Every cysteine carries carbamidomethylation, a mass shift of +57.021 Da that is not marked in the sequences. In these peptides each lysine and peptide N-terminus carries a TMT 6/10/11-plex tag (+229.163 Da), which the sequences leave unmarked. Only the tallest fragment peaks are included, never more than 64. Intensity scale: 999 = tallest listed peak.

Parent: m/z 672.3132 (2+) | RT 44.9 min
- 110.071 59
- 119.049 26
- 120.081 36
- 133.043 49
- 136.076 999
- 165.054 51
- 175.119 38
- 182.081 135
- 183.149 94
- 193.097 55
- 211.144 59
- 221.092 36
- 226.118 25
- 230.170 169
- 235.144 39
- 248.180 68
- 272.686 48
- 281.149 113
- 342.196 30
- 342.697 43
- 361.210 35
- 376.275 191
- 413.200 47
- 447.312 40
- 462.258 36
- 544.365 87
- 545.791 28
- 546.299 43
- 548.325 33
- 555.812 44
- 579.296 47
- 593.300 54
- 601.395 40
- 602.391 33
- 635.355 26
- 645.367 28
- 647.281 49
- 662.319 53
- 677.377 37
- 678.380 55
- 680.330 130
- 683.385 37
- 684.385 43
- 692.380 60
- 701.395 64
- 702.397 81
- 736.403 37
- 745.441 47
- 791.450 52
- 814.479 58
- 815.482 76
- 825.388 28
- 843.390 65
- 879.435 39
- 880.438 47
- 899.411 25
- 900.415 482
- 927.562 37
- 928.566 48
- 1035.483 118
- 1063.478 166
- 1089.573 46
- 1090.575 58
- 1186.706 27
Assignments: 182.081 y1 +Y, 281.149 y2 +V, 361.210 b1 +M, 462.258 b2 +T, 593.300 b3 +M, 680.330 b4 +S, 843.390 b5 +Y, 900.415 b6 +G, 1063.478 b7 +Y, 662.319 b4-H2O, 825.388 b5-H2O, 1035.483 a7, 193.097 int. YG-CO, 221.092 int. YG, 136.076 Y immonium, 230.170 whole tag
Ranking:
- MTMSYGYVY	high, 99%
Calculated mass: 1342.6140 Da; Error: -1.6 ppm; Organism: Oceanidesulfovibrio marinus; Precursor neutral mass: 1342.612 Da; Specificity: one end was not made by the enzyme; Residues whose order the peaks leave open: none

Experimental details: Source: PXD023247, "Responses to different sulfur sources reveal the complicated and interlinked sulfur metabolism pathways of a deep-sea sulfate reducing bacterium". The biological material was derived from Oceanidesulfovibrio marinus. The sample: run type: fraction series; strain: CS1; material: cells. The protease used was trypsin. Fragmentation by HCD; spectra measured on Q Exactive Plus.